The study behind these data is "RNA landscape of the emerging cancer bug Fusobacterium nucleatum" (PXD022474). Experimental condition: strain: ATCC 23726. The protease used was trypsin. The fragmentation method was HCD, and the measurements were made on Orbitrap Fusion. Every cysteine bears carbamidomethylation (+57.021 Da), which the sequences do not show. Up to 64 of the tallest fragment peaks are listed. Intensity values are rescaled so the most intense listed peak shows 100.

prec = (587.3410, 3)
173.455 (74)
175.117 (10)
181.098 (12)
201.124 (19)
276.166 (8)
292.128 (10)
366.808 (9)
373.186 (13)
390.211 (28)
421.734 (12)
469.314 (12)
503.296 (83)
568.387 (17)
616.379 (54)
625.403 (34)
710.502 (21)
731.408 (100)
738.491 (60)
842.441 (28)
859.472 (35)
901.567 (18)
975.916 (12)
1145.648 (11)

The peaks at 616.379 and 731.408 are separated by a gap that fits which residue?
Difference 115.029, in line with aspartate (D) (residue mass 115.027).

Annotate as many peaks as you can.
175.12 y1 +R
276.17 y2 +T
390.21 y3 +N
503.30 y4 +L
616.38 y5 +I
731.41 y6 +D
859.47 y7 +Q
469.31 b4
568.39 b5 +V
625.40 b6 +G
738.49 b7 +L
901.57 b8 +Y
373.19 y3-NH3
842.44 y7-NH3
292.13 YQ internal

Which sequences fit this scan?
KINLVGLYQDILNTR - 0.99